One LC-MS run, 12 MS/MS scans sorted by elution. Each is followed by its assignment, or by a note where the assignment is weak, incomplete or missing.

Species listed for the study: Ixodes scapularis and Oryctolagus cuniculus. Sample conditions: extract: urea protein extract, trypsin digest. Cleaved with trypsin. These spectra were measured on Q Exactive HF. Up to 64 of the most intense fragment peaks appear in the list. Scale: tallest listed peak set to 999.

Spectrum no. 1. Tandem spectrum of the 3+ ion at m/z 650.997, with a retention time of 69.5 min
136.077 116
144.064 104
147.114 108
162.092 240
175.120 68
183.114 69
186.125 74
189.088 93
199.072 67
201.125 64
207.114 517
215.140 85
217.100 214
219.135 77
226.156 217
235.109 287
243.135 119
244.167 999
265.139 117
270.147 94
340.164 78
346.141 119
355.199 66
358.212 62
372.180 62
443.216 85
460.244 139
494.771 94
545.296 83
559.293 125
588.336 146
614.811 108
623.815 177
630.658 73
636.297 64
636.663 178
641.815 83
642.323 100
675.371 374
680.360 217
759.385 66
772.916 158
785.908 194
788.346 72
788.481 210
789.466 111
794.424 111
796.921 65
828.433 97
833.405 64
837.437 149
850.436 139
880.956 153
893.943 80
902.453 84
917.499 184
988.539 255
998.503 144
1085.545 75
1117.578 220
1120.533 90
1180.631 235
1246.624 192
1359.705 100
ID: FSEGK(carb)LEEAELSKSEPK 0.85
Assigned peaks: y1 at 147.11 | int. LS-H2O at 183.11 | int. LS at 201.13 | a2 at 207.11 | int. LE-CO at 215.14 | b2-H2O at 217.10 | y2-H2O at 226.16 | b2 at 235.11 | int. LE at 243.14 | y2 at 244.17 | b3-H2O at 346.14 | y3-H2O at 355.20 | int. LEE at 372.18 | y4-NH3 at 443.22 | y4 at 460.24 | y9++ at 494.77 | y10++ at 559.29 | y5 at 588.34 | y11-H2O++ at 614.81 | y11++ at 623.82 | y6 at 675.37 | y12++ at 680.36 | y14-NH3++ at 785.91 | y14++ at 794.42 | y15-NH3++ at 850.44 | b16-H2O++ at 893.94 | y16++ at 902.45 | y8 at 917.50 | y9 at 988.54 | y10 at 1117.58 | y11 at 1246.62 | y12 at 1359.71

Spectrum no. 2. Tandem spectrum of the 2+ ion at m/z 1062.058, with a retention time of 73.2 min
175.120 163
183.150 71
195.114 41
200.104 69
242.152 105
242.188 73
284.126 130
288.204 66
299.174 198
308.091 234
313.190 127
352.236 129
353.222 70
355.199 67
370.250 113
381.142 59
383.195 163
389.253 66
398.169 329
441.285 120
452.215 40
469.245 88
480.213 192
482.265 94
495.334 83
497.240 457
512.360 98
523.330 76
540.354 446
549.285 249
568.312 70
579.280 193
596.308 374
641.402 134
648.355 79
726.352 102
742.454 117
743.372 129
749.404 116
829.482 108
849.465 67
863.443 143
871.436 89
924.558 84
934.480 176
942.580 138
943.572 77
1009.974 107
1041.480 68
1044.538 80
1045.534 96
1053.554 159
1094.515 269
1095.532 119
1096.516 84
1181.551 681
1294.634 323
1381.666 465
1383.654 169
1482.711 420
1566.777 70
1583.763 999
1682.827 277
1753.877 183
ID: KLQAVTTSLSC(cam)ANTVC(cam)TLR 0.99
Assigned peaks: y1 at 175.12 | int. QA at 200.10 | int. LQ at 242.15 | b2 at 242.19 | y2 at 288.20 | int. QAV at 299.17 | int. LQA at 313.19 | b3-H2O at 352.24 | b3-NH3 at 353.22 | b3 at 370.25 | y3 at 389.25 | b4 at 441.29 | a5 at 512.36 | b5-NH3 at 523.33 | b5 at 540.35 | y4 at 549.29 | b6 at 641.40 | y5 at 648.36 | b7 at 742.45 | y6 at 749.40 | b8 at 829.48 | y7 at 863.44 | b9-H2O at 924.56 | y8 at 934.48 | p-NH3++ at 1053.55 | y9 at 1094.52 | y10 at 1181.55 | y11 at 1294.63 | y12 at 1381.67 | y13 at 1482.71 | y14 at 1583.76 | y15 at 1682.83 | y16 at 1753.88

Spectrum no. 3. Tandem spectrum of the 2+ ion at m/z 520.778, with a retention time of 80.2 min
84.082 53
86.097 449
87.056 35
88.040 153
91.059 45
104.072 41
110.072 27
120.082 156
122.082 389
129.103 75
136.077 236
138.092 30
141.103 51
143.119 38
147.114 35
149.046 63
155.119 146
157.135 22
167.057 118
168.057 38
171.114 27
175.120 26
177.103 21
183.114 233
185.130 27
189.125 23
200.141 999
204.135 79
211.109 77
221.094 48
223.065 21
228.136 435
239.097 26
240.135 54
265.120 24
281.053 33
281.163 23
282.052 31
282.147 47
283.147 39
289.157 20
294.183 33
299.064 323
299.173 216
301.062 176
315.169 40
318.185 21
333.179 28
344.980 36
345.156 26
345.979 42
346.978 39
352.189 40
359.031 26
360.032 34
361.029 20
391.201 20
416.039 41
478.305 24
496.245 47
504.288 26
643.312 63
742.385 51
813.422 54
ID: unidentified

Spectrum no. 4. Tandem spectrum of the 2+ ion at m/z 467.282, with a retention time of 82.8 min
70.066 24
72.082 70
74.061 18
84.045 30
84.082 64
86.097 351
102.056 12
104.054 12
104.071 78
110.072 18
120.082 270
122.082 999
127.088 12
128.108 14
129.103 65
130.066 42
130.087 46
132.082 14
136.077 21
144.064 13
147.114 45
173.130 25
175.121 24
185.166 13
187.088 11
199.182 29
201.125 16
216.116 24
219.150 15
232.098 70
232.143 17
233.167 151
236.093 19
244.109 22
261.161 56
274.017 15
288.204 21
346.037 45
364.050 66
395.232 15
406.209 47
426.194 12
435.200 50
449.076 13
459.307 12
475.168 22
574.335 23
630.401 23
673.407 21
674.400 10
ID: LFVDK(carb)LR 0.70
Assigned peaks: Imm-V at 72.08 | Imm-L/I at 86.10 | Imm-F at 120.08 | y1 at 175.12 | a2 at 233.17 | b2 at 261.16 | y2 at 288.20 | y3 at 459.31 | y4 at 574.34 | y5 at 673.41

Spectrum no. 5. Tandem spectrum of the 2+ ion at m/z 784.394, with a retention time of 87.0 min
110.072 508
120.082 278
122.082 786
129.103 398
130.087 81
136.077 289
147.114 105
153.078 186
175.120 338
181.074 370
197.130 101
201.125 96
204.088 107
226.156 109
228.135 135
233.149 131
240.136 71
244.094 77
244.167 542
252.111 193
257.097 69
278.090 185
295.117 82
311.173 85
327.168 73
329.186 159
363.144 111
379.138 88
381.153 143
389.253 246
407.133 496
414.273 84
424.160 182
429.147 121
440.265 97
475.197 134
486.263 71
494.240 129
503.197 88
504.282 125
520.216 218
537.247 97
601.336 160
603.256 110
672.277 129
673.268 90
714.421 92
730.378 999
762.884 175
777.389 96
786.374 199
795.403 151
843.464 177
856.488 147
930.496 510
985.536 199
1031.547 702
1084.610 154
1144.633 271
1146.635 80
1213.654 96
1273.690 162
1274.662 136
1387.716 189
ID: (carb)-HNELTSLPEDLTR 0.90
Assigned peaks: Imm-H at 110.07 | a1 at 153.08 | y1 at 175.12 | b1 at 181.07 | int. SL at 201.13 | int. NE at 244.09 | b2-NH3 at 278.09 | b2 at 295.12 | y3 at 389.25 | b3-NH3 at 407.13 | b3 at 424.16 | y4 at 504.28 | b4-NH3 at 520.22 | b4 at 537.25 | y6 at 730.38 | y7 at 843.46 | y8 at 930.50 | y9 at 1031.55 | y10 at 1144.63 | y12 at 1387.72

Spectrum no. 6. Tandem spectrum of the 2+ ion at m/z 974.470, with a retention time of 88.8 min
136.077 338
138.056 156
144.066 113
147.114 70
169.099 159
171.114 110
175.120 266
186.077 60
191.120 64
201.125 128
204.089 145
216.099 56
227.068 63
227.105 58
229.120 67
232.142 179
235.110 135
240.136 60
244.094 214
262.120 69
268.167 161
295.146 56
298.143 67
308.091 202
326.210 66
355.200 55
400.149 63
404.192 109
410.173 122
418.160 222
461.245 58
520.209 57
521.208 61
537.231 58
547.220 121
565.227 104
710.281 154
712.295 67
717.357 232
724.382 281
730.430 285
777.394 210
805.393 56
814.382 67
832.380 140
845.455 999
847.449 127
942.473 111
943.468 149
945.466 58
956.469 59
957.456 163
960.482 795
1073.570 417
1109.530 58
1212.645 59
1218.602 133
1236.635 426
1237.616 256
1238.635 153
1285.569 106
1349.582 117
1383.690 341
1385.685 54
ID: SSQDFFYLN(deam)DRLGQEK 0.90
Assigned peaks: Imm-Y at 136.08 | y1 at 147.11 | int. LG at 171.11 | int. LN(deam)-CO at 201.13 | int. SQ at 216.10 | int. LN(deam) at 229.12 | int. QD at 244.09 | int. FF at 295.15 | b4-H2O at 400.15 | int. DFF at 410.17 | b4 at 418.16 | y4 at 461.25 | a5 at 537.23 | b5-H2O at 547.22 | b5 at 565.23 | b6 at 712.30 | y6 at 730.43 | y7 at 845.46 | y8-H2O at 942.47 | y8-NH3 at 943.47 | y8 at 960.48 | y9 at 1073.57 | y10 at 1236.64 | y11 at 1383.69

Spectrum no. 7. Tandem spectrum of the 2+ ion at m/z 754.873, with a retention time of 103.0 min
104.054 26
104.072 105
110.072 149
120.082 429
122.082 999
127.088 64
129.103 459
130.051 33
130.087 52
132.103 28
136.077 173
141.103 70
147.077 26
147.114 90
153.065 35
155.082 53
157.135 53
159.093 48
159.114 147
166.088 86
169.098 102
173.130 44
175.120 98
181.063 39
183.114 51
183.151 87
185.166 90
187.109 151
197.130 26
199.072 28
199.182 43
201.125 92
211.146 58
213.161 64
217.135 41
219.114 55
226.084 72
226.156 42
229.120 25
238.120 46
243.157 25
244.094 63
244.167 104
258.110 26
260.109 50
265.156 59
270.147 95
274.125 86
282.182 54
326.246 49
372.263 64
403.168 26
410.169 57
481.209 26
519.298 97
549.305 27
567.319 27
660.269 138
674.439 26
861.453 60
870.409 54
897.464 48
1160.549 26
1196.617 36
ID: LC(cam)EQEPLSTVSVF 0.75
Assigned peaks: Imm-F at 120.08 | y1 at 166.09 | y2 at 265.16 | b2 at 274.13 | b3 at 403.17 | b5 at 660.27 | b7 at 870.41

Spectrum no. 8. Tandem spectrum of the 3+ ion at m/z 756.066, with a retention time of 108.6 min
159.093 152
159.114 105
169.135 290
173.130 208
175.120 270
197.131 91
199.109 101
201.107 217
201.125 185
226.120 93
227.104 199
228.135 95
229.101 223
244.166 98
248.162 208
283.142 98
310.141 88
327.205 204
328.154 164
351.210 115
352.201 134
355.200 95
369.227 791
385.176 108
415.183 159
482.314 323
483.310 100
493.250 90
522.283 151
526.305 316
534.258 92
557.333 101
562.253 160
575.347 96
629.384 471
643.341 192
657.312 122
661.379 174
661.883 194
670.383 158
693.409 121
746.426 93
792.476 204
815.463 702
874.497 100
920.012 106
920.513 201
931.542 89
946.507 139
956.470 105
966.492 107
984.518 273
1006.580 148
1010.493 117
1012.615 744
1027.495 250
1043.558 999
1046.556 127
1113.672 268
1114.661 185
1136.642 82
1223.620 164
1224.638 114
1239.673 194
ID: ENIHYK(carb)QAPVPMWFIPPR 0.80; or (carb)-ENIHYKQAPVPMWFIPPR 0.05
The peaks do not settle the modification site.
Assigned peaks for the first candidate: Imm-W at 159.09 | y1 at 175.12 | y3-NH3 at 352.20 | y3 at 369.23 | int. PMW at 415.18 | y4 at 482.31 | y8++ at 522.28 | int. PMWF at 562.25 | y5 at 629.38 | b5 at 657.31 | y6 at 815.46 | y7 at 946.51 | b7 at 956.47 | b8-NH3 at 1010.49 | b8 at 1027.50 | y8 at 1043.56 | b17++ at 1046.56 | b10 at 1223.62 | y10 at 1239.67

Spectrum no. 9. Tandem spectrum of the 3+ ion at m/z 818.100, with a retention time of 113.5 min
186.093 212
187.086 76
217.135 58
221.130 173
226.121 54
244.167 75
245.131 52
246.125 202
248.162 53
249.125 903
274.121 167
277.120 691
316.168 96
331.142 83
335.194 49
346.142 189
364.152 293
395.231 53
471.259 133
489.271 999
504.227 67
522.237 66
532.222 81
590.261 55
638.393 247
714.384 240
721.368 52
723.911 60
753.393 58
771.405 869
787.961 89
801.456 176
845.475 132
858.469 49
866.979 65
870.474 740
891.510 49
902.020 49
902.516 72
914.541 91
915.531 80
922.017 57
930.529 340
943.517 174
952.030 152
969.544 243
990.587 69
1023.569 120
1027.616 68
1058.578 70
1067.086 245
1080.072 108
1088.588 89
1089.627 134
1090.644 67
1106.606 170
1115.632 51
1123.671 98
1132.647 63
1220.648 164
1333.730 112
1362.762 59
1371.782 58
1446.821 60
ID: no confident match

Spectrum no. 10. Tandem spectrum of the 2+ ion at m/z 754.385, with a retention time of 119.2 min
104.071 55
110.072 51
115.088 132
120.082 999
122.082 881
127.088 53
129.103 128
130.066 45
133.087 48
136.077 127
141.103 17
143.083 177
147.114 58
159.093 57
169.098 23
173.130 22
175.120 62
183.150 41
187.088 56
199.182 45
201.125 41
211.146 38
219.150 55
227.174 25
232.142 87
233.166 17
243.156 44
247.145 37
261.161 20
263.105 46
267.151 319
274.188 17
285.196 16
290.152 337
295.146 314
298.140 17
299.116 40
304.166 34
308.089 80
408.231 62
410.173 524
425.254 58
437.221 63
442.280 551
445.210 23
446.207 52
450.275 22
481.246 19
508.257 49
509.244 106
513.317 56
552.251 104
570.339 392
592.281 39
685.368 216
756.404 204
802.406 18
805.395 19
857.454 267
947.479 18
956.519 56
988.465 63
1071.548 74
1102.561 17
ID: (carb)-VFFDVTADGAPLGR 0.90
Assigned peaks: a1 at 115.09 | Imm-F at 120.08 | int. AP-CO at 141.10 | b1 at 143.08 | int. AP at 169.10 | int. VT-CO at 173.13 | y1 at 175.12 | int. PL-CO at 183.15 | int. VT at 201.13 | int. PL at 211.15 | y2 at 232.14 | int. FD at 263.11 | int. FF-CO at 267.15 | b2 at 290.15 | int. FF at 295.15 | int. FFD at 410.17 | y4-NH3 at 425.25 | b3 at 437.22 | y4 at 442.28 | int. FFDV at 509.24 | y5 at 513.32 | b4 at 552.25 | y6 at 570.34 | y7 at 685.37 | y8 at 756.40 | b7-H2O at 805.40 | y9 at 857.45 | y10 at 956.52 | y11 at 1071.55

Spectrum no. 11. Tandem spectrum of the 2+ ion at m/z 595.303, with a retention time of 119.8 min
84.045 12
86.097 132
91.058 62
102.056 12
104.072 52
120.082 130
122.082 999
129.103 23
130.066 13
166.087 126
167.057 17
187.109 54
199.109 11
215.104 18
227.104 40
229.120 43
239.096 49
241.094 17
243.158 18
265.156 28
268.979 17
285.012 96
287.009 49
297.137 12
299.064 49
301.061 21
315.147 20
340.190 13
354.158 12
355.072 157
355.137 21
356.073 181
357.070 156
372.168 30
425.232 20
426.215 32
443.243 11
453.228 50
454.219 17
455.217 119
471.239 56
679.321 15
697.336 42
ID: QWGVPEIDVF 0.99
Assigned peaks: Imm-E-H2O at 84.05 | Imm-L/I at 86.10 | Imm-E at 102.06 | Imm-F at 120.08 | y1 at 166.09 | y2 at 265.16 | b2-H2O at 297.14 | b2 at 315.15 | int. PEI at 340.19 | b3-H2O at 354.16 | b3 at 372.17 | a4 at 443.24 | b4-H2O at 453.23 | int. PEID at 455.22 | b4 at 471.24 | b6-H2O at 679.32 | b6 at 697.34

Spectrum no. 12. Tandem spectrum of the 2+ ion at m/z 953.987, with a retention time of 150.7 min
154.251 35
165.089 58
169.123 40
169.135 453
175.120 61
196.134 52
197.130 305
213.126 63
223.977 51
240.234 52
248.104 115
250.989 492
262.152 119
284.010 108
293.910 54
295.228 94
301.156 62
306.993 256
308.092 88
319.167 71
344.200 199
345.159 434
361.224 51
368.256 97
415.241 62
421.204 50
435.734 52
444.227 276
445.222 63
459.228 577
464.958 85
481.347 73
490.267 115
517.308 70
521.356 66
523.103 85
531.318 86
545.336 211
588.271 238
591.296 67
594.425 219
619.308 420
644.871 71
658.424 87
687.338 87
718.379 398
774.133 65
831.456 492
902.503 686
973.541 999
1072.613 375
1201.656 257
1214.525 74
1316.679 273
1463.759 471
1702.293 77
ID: (carb)-GFPVFDEVAALVEEVSR 0.85
Assigned peaks: int. PV-CO at 169.14 | y1 at 175.12 | int. PV at 197.13 | b2 at 248.10 | y2 at 262.15 | y3-NH3 at 344.20 | b3 at 345.16 | y3 at 361.22 | b4 at 444.23 | int. PVFD at 459.23 | y4 at 490.27 | int. PVFDE at 588.27 | b5 at 591.30 | y5 at 619.31 | int. PVFDEV at 687.34 | y6 at 718.38 | y7 at 831.46 | y8 at 902.50 | y9 at 973.54 | y10 at 1072.61 | y11 at 1201.66 | y12 at 1316.68 | y13 at 1463.76